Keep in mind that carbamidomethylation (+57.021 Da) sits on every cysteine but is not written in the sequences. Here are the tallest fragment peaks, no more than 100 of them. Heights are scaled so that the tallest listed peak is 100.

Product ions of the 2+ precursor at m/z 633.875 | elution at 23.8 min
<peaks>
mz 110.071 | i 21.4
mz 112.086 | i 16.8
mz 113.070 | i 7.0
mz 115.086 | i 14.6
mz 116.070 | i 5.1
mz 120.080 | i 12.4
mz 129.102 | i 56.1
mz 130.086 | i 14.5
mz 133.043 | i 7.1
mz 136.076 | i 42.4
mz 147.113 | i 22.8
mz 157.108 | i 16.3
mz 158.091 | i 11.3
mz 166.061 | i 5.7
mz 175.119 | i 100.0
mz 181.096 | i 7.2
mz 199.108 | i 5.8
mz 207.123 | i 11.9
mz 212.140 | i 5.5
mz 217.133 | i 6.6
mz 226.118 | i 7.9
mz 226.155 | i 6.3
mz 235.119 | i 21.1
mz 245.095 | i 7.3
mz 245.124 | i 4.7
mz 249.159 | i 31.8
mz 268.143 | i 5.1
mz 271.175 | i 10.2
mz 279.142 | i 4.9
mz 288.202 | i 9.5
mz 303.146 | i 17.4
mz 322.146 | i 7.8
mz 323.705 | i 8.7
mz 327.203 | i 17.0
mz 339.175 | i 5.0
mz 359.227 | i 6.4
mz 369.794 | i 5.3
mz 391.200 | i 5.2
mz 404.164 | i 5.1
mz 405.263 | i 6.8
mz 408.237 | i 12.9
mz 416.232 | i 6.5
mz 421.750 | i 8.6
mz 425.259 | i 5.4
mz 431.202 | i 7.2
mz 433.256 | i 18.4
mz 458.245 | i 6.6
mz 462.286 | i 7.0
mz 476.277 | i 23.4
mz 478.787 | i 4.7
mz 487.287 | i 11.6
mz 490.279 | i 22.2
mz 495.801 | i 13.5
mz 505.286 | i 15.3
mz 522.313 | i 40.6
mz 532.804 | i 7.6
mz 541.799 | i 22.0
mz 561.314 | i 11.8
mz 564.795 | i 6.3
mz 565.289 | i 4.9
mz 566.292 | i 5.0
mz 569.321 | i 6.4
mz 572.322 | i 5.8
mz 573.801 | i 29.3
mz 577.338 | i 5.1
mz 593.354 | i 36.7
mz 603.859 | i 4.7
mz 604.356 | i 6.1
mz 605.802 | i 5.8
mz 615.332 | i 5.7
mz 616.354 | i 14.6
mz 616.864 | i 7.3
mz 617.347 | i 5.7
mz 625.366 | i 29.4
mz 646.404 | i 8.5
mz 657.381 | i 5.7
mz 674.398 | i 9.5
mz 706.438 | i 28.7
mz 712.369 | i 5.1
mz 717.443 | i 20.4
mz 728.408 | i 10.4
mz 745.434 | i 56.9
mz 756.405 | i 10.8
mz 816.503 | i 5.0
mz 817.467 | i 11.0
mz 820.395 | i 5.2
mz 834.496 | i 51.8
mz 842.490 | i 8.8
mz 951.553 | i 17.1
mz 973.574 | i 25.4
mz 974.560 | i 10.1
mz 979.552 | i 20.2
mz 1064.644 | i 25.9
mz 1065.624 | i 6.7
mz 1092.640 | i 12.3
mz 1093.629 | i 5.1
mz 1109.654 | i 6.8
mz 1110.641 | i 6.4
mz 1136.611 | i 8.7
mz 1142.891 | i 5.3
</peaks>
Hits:
* LYRQLAPHLR | very strong
Modifications: none; Elemental formula: C58H95N19O13; Bond coverage: 9 of 9; Measured neutral mass: 1265.735 Da; Order taken from the database: none
Peak annotations: immonium H = 110.071, immonium R-NH3 = 112.086, immonium Y = 136.076, y1-H2O = 157.108, y1-NH3 = 158.091, y1 = 175.119, int. PH-CO = 207.123, int. PH = 235.119, a2 = 249.159, y2-NH3 = 271.175, y2 = 288.202, a3 = 405.263, y3-NH3 = 408.237, b3-NH3 = 416.232, b7(2+) = 421.750, y3 = 425.259, b3 = 433.256, y8-NH3(2+) = 487.287, b8(2+) = 490.279, y8(2+) = 495.801, y4-NH3 = 505.286, y4 = 522.313, b4 = 561.314, y9(2+) = 577.338, y5 = 593.354, parent-NH3(2+) = 625.366, a5 = 646.404, b5-NH3 = 657.381, b5 = 674.398, y6 = 706.438, a6 = 717.443, b6-NH3 = 728.408, b6 = 745.434, y7-NH3 = 817.467, y7 = 834.496, b7 = 842.490, a8 = 951.553, y8-NH3 = 973.574, b8 = 979.552, a9 = 1064.644, b9 = 1092.640

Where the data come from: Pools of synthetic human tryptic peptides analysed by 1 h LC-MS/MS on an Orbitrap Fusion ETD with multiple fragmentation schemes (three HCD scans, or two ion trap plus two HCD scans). The sample: run type: standard. The experiment used HCD for fragmentation. Sample: chemically synthesised peptides.